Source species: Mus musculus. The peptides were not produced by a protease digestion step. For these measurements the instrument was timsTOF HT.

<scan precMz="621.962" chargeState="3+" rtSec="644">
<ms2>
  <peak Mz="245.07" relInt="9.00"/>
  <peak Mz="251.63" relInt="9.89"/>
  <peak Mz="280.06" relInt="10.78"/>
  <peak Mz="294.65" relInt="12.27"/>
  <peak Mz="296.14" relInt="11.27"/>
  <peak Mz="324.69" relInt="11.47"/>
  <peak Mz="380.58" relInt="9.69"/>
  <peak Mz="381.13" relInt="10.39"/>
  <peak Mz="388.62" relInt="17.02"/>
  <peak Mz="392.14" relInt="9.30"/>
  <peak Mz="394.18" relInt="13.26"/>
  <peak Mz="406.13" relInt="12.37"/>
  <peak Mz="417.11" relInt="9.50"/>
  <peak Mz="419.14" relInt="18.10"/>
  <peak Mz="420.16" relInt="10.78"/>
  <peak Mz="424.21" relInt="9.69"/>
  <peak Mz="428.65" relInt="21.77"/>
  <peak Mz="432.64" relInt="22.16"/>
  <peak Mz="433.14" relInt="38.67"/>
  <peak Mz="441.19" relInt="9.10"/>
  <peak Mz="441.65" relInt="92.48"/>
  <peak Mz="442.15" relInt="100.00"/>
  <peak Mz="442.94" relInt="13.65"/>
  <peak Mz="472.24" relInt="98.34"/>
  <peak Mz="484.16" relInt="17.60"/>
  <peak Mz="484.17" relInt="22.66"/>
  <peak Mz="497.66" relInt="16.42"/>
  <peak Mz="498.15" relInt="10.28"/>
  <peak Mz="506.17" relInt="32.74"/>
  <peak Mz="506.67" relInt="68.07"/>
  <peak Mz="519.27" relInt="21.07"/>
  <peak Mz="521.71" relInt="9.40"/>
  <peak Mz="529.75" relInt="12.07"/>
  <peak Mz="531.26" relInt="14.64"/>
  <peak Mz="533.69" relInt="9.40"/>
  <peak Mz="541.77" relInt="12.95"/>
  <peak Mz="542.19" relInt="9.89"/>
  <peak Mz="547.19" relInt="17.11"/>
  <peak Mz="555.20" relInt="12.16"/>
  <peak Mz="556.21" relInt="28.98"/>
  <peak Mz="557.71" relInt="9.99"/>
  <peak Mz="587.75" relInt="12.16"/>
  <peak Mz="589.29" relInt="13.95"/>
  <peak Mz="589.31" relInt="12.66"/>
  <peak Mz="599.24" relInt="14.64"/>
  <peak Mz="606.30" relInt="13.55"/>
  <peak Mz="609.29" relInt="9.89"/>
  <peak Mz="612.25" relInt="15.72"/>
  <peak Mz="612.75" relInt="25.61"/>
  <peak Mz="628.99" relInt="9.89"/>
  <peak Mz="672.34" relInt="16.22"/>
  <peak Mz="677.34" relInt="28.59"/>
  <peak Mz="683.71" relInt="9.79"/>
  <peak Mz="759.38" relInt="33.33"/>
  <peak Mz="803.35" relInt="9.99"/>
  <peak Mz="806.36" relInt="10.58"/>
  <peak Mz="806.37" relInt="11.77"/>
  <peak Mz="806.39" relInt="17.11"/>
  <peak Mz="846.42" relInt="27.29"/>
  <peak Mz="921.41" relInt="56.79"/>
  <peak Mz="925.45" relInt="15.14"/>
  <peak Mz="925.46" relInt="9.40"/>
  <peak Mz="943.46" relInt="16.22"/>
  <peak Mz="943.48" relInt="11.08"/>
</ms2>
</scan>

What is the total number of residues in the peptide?
Residues: 17.

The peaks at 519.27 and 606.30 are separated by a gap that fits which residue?
The distance between the peaks is 87.03, which fits the residue mass of serine (S), 87.03.

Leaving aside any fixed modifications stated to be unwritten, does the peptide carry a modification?
No, there is none to report.

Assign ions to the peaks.
251.63,b4-17^2+
294.65,b5-18^2+
472.24,y9^2+
519.27,b4
529.75,y10^2+
587.75,b11-18^2+
606.30,b5
672.34,y6
677.34,b6
759.38,y7
806.37,b7
846.42,y8
921.41,b8
925.46,y9-18
943.46,y9

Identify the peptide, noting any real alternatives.
RFSQSAEDPSSSHMGIK, probability 99%

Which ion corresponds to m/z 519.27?
The ion b4 gives the peak at m/z 519.27; it corresponds to the first 4 residues (RFSQ), charge 1+.